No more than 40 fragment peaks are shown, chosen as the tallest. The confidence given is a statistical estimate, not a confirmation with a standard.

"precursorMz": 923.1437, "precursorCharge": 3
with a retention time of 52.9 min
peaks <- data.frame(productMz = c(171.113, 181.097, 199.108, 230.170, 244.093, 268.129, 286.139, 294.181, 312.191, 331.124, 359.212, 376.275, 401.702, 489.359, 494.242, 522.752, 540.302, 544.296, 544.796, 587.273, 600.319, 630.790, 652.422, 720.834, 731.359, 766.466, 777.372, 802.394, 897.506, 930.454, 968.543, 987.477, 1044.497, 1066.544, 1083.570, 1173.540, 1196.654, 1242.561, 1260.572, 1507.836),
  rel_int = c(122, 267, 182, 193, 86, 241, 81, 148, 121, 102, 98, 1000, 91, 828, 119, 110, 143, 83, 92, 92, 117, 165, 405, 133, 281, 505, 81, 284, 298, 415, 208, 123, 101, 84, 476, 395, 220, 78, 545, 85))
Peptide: (tmt)-EGPSMAQGGESPTLIDAMNYLK(tmt)
ID confidence: 99%
Close rivals: nothing close
Mods: a TMT 6/10/11-plex tag on the N-terminus and a TMT 6/10/11-plex tag on K22
Molecular formula: C114[13C]8H197N27[15N]2O39S2
Calculated mass: 2766.3974 Da
Intensity explained: 90%
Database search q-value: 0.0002
Order not fixed by the main ion series: G2-S4, P12-L14
What each peak is: 376.275 is y1, 489.359 is y2, 1260.572 is b11, 766.466 is y4, 1083.570 is y7, 930.454 is b7, 652.422 is y3, 1173.540 is b10, 897.506 is y5, 802.394 is b6, 731.359 is b5, 181.097 is PT-H2O internal, 268.129 is SPT-H2O internal, 1196.654 is y8, 968.543 is y6, 230.170 is intact tag, 199.108 is PT internal, 294.181 is PTL-H2O internal, 540.302 is PTLID internal, 987.477 is b8, 171.113 is PT-CO internal, 312.191 is PTL internal, 600.319 is b4, 331.124 is GGES internal, 1044.497 is b9, 359.212 is b1, 244.093 is GGE internal, 1507.836 is y11, 1066.544 is y7-NH3, 286.139 is SPT internal, 1242.561 is b11-H2O

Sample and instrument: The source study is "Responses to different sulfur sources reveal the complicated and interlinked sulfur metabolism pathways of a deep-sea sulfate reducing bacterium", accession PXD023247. The sample was prepared from Oceanidesulfovibrio marinus. Cells lysed by sonication in 8 M urea; reduced, alkylated, trypsin digested; TMT labelled, pooled; high-pH reverse-phase fractionation; nanoLC-MS/MS on Q Exactive Plus, NSI positive mode, data-dependent acquisition. Experimental condition: run type: fraction series; strain: CS1; material: cells. Digested with trypsin. The measurements used Q Exactive Plus as the mass spectrometer and HCD for fragmentation.